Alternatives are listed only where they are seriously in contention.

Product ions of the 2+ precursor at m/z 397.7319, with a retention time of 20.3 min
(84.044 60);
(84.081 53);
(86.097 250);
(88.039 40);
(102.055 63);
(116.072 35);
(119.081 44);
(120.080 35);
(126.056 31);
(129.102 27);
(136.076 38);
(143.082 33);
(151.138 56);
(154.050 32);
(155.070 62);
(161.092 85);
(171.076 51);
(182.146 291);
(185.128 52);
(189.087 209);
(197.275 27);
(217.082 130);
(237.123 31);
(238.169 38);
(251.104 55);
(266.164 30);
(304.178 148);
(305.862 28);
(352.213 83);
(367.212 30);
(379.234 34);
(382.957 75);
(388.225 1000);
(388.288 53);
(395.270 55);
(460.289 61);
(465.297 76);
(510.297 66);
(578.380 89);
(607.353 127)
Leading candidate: SEIINSK(+4) - confident
Modified residues: a SILAC label on K7; Calculated monoisotopic mass: 793.4483 Da; Mass error: +1.1 ppm; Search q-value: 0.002; Protein match: Transmembrane protein 43 (TMEM43, Q9BTV4); Protein positions: 153-159; Taxon: Homo sapiens; Order not shown by the fragments: S1-E2
Matched peaks:
- 86.10: Imm-L/I
- 189.09: a2
- 217.08: b2
- 578.38: y5
- 352.21: y3
- 465.30: y4
- 102.06: Imm-E
- 84.04: Imm-E-H2O
- 151.14: y1
- 238.17: y2

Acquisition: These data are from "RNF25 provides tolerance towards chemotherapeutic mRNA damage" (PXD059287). The sample comes from Homo sapiens. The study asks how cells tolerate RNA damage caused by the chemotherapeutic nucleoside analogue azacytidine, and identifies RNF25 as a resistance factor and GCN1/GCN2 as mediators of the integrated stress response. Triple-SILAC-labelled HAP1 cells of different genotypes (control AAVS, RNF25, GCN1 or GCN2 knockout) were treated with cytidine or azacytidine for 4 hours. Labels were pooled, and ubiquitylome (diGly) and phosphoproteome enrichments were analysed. Conditions of this sample: strain: HAP1; material: cells; dose: 5 µM; time: 4 hours; extract: diGly (ubiquitin remnant) peptide enrichment. The sample was digested using trypsin. Setup: Q Exactive Plus, HCD.